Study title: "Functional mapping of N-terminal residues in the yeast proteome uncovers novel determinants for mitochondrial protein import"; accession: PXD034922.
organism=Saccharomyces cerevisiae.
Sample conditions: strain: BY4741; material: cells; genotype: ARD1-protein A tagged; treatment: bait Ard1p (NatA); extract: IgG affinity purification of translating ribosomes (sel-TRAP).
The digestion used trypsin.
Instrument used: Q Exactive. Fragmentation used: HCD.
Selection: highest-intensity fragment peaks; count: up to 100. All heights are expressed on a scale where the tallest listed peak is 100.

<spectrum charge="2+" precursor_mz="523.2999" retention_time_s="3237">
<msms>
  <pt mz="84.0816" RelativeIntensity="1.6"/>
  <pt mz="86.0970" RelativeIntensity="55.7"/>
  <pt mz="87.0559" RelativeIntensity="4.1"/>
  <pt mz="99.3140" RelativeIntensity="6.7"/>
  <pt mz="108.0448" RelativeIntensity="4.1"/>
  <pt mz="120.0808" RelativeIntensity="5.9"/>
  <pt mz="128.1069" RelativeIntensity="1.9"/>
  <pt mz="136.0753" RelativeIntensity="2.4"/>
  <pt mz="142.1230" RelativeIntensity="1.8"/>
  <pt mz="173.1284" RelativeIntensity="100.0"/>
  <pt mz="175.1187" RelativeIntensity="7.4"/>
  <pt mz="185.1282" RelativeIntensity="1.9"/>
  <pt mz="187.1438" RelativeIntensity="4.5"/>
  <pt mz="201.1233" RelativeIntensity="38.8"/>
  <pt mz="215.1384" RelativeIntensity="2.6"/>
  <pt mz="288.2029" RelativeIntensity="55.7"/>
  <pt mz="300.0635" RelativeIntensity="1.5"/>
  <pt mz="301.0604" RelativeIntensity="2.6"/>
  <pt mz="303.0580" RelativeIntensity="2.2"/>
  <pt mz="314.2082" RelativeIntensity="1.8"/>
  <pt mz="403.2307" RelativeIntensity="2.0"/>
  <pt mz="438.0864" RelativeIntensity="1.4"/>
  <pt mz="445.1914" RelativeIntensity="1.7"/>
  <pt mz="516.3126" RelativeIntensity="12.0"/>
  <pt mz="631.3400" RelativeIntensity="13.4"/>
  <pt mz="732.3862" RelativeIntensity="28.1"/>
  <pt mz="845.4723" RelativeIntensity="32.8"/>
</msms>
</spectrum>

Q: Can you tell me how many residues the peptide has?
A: Length: 9 residues.

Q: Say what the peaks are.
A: a2 = 173.1284; L/I immonium = 86.0970; y2 = 288.2029; b2 = 201.1233; y7 = 845.4723; y6 = 732.3862; y5 = 631.3400; y4 = 516.3126; y1 = 175.1187; internal LT-CO = 187.1438; internal LT = 215.1384; y3 = 403.2307; b3 = 314.2082; internal TDLD = 445.1914

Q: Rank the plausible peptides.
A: SILTDLDIR
Match probability: 0.99

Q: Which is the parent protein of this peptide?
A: Styryl dye vacuolar localization protein 3 (SVL3, Q03088), residues 137 to 145.

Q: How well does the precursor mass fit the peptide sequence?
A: We calculate m/z 523.2980, so the error is +3.6 ppm.

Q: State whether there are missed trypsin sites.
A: Zero.

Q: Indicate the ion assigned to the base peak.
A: Ion: a2. m/z: 173.1284. Corresponds to the first 2 residues (SI), charge 1+, minus CO.